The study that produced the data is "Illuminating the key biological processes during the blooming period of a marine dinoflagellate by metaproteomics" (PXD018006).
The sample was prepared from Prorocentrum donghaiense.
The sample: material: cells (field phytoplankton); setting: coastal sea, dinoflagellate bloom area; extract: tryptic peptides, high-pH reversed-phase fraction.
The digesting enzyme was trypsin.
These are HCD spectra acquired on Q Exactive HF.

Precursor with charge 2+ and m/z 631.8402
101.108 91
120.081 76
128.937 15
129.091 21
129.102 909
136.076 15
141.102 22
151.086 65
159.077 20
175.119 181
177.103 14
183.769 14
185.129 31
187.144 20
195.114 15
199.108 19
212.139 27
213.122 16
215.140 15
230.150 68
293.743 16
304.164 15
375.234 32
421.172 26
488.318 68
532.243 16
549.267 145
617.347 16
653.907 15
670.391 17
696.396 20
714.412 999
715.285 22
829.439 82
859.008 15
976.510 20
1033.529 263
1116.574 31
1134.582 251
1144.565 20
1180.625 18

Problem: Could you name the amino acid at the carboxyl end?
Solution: R (arginine).

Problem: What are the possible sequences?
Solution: KTGFDPEITVR
Confidence in the match: 0.99

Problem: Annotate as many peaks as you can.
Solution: a1 = 101.108 | imm F = 120.081 | int. TG = 159.077 | y1 = 175.119 | int. IT-CO = 187.144 | b2-H2O = 212.139 | b2-NH3 = 213.122 | int. IT = 215.140 | b2 = 230.150 | y3 = 375.234 | int. TGFD = 421.172 | y4 = 488.318 | b5-NH3 = 532.243 | b5 = 549.267 | y6-H2O = 696.396 | y6 = 714.412 | y7 = 829.439 | y8 = 976.510 | y9 = 1033.529 | y10-H2O = 1116.574 | y10 = 1134.582

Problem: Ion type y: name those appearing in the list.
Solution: y1, y3, y4, y6, y7, y8, y9 and y10.

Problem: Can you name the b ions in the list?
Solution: b2 and b5.

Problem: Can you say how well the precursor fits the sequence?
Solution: Theoretical m/z = 631.8406, thus error = -0.6 ppm.

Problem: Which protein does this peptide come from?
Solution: Tryptophan synthase beta chain-like PALP domain-containing protein (PCOR1329_LOCUS29382, A0ABN9SG27, Prorocentrum cordatum), residues 407 to 417 (shared; other genes: 1).